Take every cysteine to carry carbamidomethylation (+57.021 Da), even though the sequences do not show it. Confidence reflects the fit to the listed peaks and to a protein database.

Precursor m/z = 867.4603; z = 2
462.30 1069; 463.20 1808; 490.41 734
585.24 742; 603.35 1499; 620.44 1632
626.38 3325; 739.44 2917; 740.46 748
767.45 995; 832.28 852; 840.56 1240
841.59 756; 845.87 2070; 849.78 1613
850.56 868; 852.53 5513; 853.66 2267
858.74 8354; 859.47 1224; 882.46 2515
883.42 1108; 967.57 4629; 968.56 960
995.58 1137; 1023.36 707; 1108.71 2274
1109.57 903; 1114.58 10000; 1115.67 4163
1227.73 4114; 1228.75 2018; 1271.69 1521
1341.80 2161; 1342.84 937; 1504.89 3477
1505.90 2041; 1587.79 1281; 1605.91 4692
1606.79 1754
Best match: KTYNLFDIIYSGTAK
Chance of being right: 0.99
Elemental formula: C81H124N18O24 | Precursor error: +1.4 ppm | Intensity explained: 88% | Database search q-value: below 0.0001 | Order not fixed by the main ion series: S11-A14
Fragment assignments: [(463.20, "y5"), (626.38, "y6 +Y"), (739.44, "y7 +I"), (852.53, "y8 +I"), (967.57, "y9 +D"), (1114.58, "y10 +F"), (1227.73, "y11 +L"), (1341.80, "y12 +N"), (1504.89, "y13 +Y"), (1605.91, "y14 +T"), (620.44, "b5"), (767.45, "b6 +F"), (882.46, "b7 +D"), (995.58, "b8 +I"), (1108.71, "b9 +I"), (1271.69, "b10 +Y"), (1587.79, "b14"), (490.41, "b4-17"), (603.35, "b5-17"), (858.74, "prec-18^2"), (740.46, "y7 M+1"), (853.66, "y8 M+1"), (883.42, "b7 M+1"), (968.56, "y9 M+1"), (1109.57, "b9 M+1"), (1115.67, "y10 M+1"), (1228.75, "y11 M+1"), (1342.84, "y12 M+1"), (1505.90, "y13 M+1"), (1606.79, "y14 M+1")]

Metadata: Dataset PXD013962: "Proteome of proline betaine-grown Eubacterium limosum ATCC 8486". Source species: Eubacterium limosum. Experimental condition: strain: ATCC 8486; material: cells; medium: defined medium with 50 mM proline betaine; treatment: growth substrate proline betaine. Digested with trypsin. Instrument = Orbitrap Fusion. Fragment tolerance: 0.5 m/z.